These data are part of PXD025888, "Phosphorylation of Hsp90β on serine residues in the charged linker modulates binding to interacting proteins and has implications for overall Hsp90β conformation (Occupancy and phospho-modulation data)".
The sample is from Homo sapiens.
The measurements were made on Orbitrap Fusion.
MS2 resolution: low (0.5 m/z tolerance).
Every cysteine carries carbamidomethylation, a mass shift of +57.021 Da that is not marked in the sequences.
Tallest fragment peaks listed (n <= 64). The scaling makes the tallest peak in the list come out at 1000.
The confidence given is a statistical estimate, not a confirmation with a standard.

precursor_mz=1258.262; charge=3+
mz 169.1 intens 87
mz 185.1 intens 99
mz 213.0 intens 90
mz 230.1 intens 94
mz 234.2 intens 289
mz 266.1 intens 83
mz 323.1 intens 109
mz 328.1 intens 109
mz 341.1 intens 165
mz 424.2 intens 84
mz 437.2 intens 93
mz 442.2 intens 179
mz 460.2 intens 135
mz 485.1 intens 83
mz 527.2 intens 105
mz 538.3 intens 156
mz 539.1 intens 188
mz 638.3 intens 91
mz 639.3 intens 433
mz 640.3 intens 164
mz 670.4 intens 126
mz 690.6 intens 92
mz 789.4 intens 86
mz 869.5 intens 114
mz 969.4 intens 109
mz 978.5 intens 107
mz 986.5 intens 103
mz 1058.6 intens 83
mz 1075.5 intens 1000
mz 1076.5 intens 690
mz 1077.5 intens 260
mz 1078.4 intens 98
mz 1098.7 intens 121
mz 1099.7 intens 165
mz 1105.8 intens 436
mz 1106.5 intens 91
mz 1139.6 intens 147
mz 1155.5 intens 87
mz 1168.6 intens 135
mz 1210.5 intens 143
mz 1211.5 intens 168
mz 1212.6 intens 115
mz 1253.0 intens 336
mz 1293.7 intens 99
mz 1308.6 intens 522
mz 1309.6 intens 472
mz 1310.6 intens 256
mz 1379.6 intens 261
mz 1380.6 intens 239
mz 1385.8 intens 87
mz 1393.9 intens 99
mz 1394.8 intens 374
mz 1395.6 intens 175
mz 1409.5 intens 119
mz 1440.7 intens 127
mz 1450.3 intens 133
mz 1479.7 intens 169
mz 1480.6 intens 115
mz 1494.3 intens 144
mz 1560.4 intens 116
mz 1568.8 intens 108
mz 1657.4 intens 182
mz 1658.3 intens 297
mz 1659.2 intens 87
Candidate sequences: no confident match
Precursor neutral mass: 3771.764 Da